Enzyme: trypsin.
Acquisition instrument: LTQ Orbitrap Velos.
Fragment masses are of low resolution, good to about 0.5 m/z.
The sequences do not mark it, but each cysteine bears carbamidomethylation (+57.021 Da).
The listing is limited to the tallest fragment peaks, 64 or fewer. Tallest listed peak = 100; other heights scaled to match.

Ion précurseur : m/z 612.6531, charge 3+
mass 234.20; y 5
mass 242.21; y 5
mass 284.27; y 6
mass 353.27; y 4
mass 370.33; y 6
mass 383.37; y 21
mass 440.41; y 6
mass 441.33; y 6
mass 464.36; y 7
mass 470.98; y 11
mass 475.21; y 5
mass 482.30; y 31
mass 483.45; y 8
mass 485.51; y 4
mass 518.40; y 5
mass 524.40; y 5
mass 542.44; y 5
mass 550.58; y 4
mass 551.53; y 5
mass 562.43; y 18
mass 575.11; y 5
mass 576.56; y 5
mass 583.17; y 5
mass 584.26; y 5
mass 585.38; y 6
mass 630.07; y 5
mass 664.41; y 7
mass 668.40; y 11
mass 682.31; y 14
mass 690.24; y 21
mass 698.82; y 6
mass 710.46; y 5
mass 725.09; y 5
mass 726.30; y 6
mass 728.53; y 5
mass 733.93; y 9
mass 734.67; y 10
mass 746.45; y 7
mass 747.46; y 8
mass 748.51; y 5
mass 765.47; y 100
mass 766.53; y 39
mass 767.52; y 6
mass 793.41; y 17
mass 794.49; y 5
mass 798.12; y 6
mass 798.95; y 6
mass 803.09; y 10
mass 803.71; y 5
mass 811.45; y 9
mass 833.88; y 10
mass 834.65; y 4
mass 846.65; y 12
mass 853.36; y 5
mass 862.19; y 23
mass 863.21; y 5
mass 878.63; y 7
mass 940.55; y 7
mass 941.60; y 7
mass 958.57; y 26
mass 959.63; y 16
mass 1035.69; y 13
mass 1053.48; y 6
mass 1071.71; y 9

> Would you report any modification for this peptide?
Modifications to report: none.

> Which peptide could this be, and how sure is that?
LGAQATWTELPWPHTK (near certain)

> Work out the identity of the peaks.
242.21 b3, 353.27 b4-NH3, 370.33 b4, 383.37 y6^2+, 441.33 b5, 464.36 y4-H2O, 470.98 b9-H2O^2+, 482.30 y4, 483.45 y4 iso1, 524.40 b6-H2O, 542.44 b6, 668.40 y5, 710.46 b7-H2O, 728.53 b7, 733.93 y12^2+, 747.46 y6-H2O, 765.47 y6, 766.53 y6 iso1, 798.12 y13^2+, 811.45 b8-H2O, 833.88 y14^2+, 862.19 y15^2+, 878.63 y7, 940.55 b9-H2O, 958.57 b9, 959.63 b9 iso1, 1071.71 b10

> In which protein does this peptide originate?
Hemopexin (HPX, A0AC11BH07), residues 380 to 395 (not unique: other genes encoding it, 1).

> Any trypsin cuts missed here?
None were missed.